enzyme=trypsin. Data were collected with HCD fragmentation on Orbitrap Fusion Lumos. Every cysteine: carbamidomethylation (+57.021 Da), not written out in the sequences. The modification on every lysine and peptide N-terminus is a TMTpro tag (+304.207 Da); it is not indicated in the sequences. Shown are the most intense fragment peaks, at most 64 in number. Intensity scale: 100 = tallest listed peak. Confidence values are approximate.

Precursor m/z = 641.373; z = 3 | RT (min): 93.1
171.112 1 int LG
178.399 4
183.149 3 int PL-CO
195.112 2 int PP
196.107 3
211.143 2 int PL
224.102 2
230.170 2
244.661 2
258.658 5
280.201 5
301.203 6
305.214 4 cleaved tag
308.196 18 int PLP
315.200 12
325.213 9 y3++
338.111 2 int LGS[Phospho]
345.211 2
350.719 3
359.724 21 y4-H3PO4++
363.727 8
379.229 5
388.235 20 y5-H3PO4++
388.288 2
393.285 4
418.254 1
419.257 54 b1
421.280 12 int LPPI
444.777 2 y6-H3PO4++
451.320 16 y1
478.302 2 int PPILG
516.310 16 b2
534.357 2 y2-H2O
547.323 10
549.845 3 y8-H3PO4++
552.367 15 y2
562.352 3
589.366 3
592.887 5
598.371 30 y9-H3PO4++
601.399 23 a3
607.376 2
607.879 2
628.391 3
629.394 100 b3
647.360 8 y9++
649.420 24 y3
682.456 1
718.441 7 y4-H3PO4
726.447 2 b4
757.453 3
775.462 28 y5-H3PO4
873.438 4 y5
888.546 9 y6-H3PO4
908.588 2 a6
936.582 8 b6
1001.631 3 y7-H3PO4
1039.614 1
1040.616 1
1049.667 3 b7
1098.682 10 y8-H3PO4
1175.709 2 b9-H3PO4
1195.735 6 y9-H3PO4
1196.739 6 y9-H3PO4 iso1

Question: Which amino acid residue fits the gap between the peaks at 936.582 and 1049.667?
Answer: Gap 113.085: leucine or isoleucine (L/I), residue mass 113.084.

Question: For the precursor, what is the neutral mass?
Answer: Evaluating 3 × (m/z − 1.00728) gives 1921.097 Da.

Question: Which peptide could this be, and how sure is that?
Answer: NPLPPILGS[Phospho]PTK
Conf.: 99%